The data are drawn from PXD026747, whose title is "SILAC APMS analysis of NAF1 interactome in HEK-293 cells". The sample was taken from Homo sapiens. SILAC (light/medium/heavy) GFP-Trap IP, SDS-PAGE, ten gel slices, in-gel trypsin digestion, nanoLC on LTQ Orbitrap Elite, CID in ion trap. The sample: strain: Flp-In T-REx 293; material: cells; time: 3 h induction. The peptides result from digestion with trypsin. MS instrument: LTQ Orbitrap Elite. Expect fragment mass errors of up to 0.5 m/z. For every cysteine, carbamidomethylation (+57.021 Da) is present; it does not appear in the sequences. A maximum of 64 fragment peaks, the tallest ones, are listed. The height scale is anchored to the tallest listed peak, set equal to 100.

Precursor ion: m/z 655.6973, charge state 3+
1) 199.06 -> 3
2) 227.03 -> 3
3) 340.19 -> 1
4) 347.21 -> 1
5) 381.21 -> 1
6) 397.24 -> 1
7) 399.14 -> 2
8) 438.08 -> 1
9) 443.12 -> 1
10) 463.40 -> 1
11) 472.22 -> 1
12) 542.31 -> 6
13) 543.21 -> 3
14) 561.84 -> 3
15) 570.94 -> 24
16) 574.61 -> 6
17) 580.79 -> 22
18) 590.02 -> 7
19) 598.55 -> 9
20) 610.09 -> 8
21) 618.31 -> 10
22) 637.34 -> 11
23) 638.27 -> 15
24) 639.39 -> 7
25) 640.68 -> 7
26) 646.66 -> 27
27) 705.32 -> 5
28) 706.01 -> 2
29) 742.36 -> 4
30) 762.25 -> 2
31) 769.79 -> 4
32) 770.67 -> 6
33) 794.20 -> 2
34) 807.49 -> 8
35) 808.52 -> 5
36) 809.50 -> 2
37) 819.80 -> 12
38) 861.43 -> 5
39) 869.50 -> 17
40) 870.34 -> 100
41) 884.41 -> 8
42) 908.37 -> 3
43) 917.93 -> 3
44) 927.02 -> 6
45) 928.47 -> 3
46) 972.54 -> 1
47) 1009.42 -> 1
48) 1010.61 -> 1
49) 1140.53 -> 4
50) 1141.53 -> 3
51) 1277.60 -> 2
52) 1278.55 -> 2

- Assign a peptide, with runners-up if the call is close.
  IITVEK[Label:2H(4)]HPDADSLYVEK[Label:2H(4)] 0.99

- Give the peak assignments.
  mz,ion
199.06,a2
227.03,b2
542.31,y4
543.21,y4+i
561.84,y10-18^2
570.94,y10^2
580.79,y15^3
618.31,y16^3
637.34,y5-18
638.27,y5-17
646.66,b12-18^2
705.32,y12^2
742.36,y6
769.79,y13^2
794.20,b14^2
807.49,b7-18
819.80,y14^2
870.34,y15^2
928.47,y8
1140.53,y10
1141.53,y10+i
1277.60,y11
1278.55,y11+i

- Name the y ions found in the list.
  y4, y6, y8, y10, y11, y12, y13, y14, y15 and y16.

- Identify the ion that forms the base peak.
  Ion y15^2 is the peak at m/z 870.34: the last 15 residues (TVEKHPDADSLYVEK), charge 2+.

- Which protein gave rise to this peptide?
  Tyrosine--tRNA ligase, cytoplasmic (YARS1, P54577), residues 375 to 391.

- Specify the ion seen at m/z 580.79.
  What appears at m/z 580.79 is y15^3, namely the last 15 residues (TVEKHPDADSLYVEK), charge 3+.